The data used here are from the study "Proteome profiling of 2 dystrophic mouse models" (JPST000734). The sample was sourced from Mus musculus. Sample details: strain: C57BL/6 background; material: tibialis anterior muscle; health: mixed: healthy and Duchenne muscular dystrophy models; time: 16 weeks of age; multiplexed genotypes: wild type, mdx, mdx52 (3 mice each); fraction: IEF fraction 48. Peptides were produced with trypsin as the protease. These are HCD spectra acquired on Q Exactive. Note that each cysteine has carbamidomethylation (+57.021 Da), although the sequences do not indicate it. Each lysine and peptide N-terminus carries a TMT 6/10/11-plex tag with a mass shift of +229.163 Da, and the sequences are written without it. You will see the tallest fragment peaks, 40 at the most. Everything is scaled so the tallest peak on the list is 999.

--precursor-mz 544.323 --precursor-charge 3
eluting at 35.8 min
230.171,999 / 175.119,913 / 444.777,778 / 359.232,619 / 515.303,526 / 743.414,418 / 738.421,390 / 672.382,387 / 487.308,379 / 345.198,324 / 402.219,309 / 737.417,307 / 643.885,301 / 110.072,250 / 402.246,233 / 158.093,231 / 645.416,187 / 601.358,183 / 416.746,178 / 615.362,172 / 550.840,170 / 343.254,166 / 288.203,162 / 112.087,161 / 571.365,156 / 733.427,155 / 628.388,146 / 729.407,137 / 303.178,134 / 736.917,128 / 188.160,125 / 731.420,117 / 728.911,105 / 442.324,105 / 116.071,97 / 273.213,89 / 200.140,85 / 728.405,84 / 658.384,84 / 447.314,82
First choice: unknown
Precursor neutral mass: 1629.947 Da